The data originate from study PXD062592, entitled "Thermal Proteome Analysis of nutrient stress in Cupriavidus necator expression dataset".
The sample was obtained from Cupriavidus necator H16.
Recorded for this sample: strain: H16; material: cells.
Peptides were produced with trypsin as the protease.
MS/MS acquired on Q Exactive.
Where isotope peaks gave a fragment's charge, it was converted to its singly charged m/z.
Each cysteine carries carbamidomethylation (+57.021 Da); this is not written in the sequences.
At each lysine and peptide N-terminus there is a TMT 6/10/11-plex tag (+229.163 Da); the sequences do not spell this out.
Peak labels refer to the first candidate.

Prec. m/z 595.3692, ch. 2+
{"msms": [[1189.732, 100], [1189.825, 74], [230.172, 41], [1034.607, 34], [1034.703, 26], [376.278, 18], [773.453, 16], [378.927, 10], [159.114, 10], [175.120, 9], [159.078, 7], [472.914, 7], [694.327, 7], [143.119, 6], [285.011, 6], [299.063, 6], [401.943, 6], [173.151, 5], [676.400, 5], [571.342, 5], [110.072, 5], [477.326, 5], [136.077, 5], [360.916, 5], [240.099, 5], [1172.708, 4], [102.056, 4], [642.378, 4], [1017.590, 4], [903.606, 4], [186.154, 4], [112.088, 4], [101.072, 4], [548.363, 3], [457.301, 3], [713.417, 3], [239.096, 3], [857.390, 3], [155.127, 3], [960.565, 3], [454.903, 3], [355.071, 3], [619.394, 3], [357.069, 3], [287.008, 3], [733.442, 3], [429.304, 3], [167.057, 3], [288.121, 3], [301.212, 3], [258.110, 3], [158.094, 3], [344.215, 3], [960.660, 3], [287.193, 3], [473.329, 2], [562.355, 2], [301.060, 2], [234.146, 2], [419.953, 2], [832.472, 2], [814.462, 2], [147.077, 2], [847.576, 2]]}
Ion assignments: y1 at 376.278, y2 at 477.326, y3 at 548.363, y4 at 619.394, y5 at 733.442, b1 at 287.193, b2 at 344.215, b3 at 457.301, b4 at 571.342, b5 at 642.378, b6 at 713.417, b7 at 814.462, a3 at 429.304, parent at 1189.732, whole tag at 230.172
Candidates, best first: {"GGLNAATK": "fairly confident"}
Mods: only the fixed ones
Calculated mass: 1188.7232 Da
Precursor mass error: +0.5 ppm
Bond coverage: 7 of 7
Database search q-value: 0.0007
From protein: SDR family oxidoreductase (H16_B1786, Q0K0A6)
Position in protein: 152-159
Organism: Cupriavidus necator
Neutral mass: 1188.724 Da
Order not shown by the fragments: none